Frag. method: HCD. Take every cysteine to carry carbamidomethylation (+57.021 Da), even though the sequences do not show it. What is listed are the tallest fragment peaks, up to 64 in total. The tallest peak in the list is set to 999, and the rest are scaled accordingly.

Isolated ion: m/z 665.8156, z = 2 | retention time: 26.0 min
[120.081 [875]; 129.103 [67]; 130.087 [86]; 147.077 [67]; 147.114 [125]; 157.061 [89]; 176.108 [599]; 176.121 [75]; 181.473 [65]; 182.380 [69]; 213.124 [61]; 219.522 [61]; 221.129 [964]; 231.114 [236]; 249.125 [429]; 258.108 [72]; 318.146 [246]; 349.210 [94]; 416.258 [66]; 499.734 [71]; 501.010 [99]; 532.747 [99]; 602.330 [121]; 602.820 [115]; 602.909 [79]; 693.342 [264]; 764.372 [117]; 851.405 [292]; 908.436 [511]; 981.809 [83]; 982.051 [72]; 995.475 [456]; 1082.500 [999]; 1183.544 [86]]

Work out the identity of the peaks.
147.114 y1, 349.210 y3, 693.342 y6, 764.372 y7, 851.405 y8, 908.436 y9, 995.475 y10, 1082.500 y11, 1183.544 y12, 249.125 b2, 129.103 y1-H2O, 130.087 y1-NH3, 532.747 y11-H2O^2, 231.114 b2-H2O, 318.146 b3-H2O, 221.129 a2, 120.081 imm. F

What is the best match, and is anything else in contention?
FTSSGSANTETTK (confidence 99%)

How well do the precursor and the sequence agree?
Calculated m/z 665.8097 implies an error of +8.9 ppm.